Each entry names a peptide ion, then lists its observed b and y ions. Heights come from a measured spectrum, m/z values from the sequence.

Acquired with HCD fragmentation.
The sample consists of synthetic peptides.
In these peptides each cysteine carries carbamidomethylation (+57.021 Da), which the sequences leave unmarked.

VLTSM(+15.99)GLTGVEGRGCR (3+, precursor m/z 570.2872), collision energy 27
213.160 21% <b2>; 303.150 2% <y5^2>; 314.207 4% <b3>; 445.717 3% <y8^2>; 496.241 7% <y9^2>; 552.783 3% <y10^2>
581.293 24% <y11^2>; 654.811 16% <y12^2>; 698.327 30% <y13^2>; 748.851 100% <y14^2>; 805.393 9% <y15^2>

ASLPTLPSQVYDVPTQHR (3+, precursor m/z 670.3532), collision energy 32
159.076 5% <b2>; 175.119 7% <y1>; 272.160 1% <b3>; 319.672 22% <y5^2>; 369.213 5% <b4>; 440.236 4% <y3>
508.251 2% <y8^2>; 541.284 8% <y4>; 557.786 1% <y9^2>; 583.345 1% <b6>; 621.815 3% <y10^2>; 638.337 100% <y5>
665.331 4% <y11^2>; 713.857 60% <y12^2>; 737.405 32% <y6>; 770.399 17% <y13^2>; 820.923 2% <y14^2>; 852.432 26% <y7>
869.450 25% <y15^2>; 1015.496 38% <y8>; 1114.564 17% <y9>; 1242.623 3% <y10>; 1329.655 5% <y11>; 1426.707 23% <y12>

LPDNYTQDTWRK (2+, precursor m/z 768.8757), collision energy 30
147.113 1% <y1>; 211.144 4% <b2>; 303.214 3% <y2>; 326.171 5% <b3>; 440.214 5% <b4>; 489.293 3% <y3>
549.272 2% <y8^2>; 590.341 16% <y4>; 603.277 5% <b5>; 606.294 14% <y9^2>; 663.807 12% <y10^2>; 695.823 6% <b11^2>
704.325 6% <b6>; 705.368 11% <y5>; 712.334 100% <y11^2>; 833.426 12% <y6>; 934.474 27% <y7>; 947.411 5% <b8>
1097.537 10% <y8>; 1211.580 9% <y9>; 1326.607 15% <y10>; 1423.660 3% <y11>

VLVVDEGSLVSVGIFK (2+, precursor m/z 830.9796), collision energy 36
147.113 6% <y1>; 213.160 100% <b2>; 294.181 21% <y2>; 312.228 25% <b3>; 407.265 4% <y3>; 411.297 1% <b4>
464.287 30% <y4>; 563.355 10% <y5>; 650.387 24% <y6>; 749.456 12% <y7>; 799.420 1% <b8>; 862.540 5% <y8>
949.572 5% <y9>; 1006.593 13% <y10>; 1135.636 6% <y11>; 1250.663 13% <y12>; 1349.731 6% <y13>; 1448.800 2% <y14>

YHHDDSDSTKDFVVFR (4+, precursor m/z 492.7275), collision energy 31
175.119 17% <y1>; 211.132 4% <y3^2>; 219.598 2% <b3^2>; 277.111 9% <b4^2>; 301.130 23% <b2>; 322.187 43% <y2>
334.625 32% <b5^2>; 378.141 11% <b6^2>; 421.256 100% <y3>; 434.506 8% <b11^3>; 435.654 19% <b7^2>; 438.188 10% <b3>
455.761 7% <y7^2>; 479.170 6% <b8^2>; 483.529 4% <b12^3>; 506.285 4% <y8^2>; 520.324 31% <y4>; 549.801 17% <y9^2>
553.215 5% <b4>; 556.594 5% <y14^3>; 593.742 2% <b10^2>; 602.280 13% <y15^3>; 607.314 13% <y10^2>; 650.830 12% <y11^2>
667.393 25% <y5>; 668.242 5% <b5>; 708.344 3% <y12^2>; 724.789 15% <b12^2>; 755.274 2% <b6>; 765.857 4% <y13^2>
774.323 4% <b13^2>; 782.420 29% <y6>; 834.387 2% <y14^2>; 870.301 5% <b7>; 910.515 5% <y7>; 957.333 2% <b8>
1058.381 2% <b9>

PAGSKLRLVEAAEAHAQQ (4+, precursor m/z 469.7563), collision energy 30
147.076 34% <y1>; 169.097 19% <b2>; 226.119 6% <b3>; 308.199 2% <b9^3>; 313.151 4% <b4>; 351.213 13% <b10^3>
355.719 6% <b7^2>; 374.893 20% <b11^3>; 398.572 3% <b12^3>; 412.261 6% <b8^2>; 441.246 3% <b5>; 441.586 3% <b13^3>
461.795 21% <b9^2>; 483.231 4% <y4>; 510.951 49% <b15^3>; 526.317 66% <b10^2>; 534.630 29% <b16^3>; 554.268 9% <y5>
561.835 100% <b11^2>; 577.316 55% <b17^3>; 593.655 4% <y17^3>; 597.354 26% <b12^2>; 661.875 22% <b13^2>; 683.311 10% <y6>
697.394 47% <b14^2>; 754.348 3% <y7>; 765.923 7% <b15^2>; 782.434 5% <y14^2>; 801.442 8% <b16^2>; 1393.780 2% <b14>

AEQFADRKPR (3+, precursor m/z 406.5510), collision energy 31
175.119 22% <y1>; 201.087 13% <b2>; 272.172 7% <y2>; 278.688 29% <y4^2>; 329.146 1% <b3>; 336.201 6% <y5^2>
371.720 21% <y6^2>; 400.267 4% <y3>; 445.254 68% <y7^2>; 509.283 100% <y8^2>; 556.368 2% <y4>; 573.804 35% <y9^2>

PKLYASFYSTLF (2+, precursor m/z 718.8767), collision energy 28
166.086 81% <y1>; 226.155 45% <b2>; 279.170 100% <y2>; 339.239 17% <b3>; 485.755 12% <b8^2>; 502.302 24% <b4>
573.340 39% <b5>; 579.795 29% <b10^2>; 630.313 12% <y5>; 636.337 24% <b11^2>; 660.372 32% <b6>; 807.440 34% <b7>
970.503 49% <b8>; 1057.535 37% <b9>; 1158.583 89% <b10>; 1271.667 28% <b11>